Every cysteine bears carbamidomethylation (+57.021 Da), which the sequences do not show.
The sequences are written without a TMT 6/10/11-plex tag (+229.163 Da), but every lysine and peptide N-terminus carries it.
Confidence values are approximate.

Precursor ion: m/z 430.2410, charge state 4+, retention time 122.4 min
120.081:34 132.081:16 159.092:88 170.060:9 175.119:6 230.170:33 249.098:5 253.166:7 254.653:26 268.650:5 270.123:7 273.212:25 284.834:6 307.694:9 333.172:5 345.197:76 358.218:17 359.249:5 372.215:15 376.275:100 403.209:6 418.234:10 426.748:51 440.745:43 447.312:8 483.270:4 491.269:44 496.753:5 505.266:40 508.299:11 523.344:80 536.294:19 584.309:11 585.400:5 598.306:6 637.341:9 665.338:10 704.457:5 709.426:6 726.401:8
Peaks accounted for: 376.275 = y1 +K | 523.344 = y2 +F | 709.426 = y3 +W | 345.197 = b1 +D | 307.694 = b3(2+) +IR | 372.215 = b4(2+) +E | 440.745 = b5(2+) +H | 505.266 = b6(2+) +E | 598.306 = b7(2+) +W | 359.249 = y1-17 | 726.401 = b4-17 | 496.753 = b6-17(2+) | 536.294 = internal-IREH | 120.081 = F immonium | 159.092 = W immonium | 230.170 = cleaved tag
Leading candidate: DIREHEWFK
Match confidence: 99%
Competing matches: none in contention
Mods: only the fixed ones
Elemental formula: C74[13C]8H122N18[15N]2O20
Cleavages seen: 7 of 8
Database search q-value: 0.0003
Measured neutral mass: 1716.935 Da
Order not fixed by the main ion series: I2-R3

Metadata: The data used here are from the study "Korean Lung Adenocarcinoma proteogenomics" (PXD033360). The sample analysed here came from Homo sapiens. The sample: material: lung tissue; clinical group: never-smoker lung adenocarcinoma without EGFR or ALK alteration; extract: tryptic peptides, high-pH reversed-phase fraction, global proteome; fraction: 18. The proteins were cleaved with trypsin. Acquired on Q Exactive with HCD.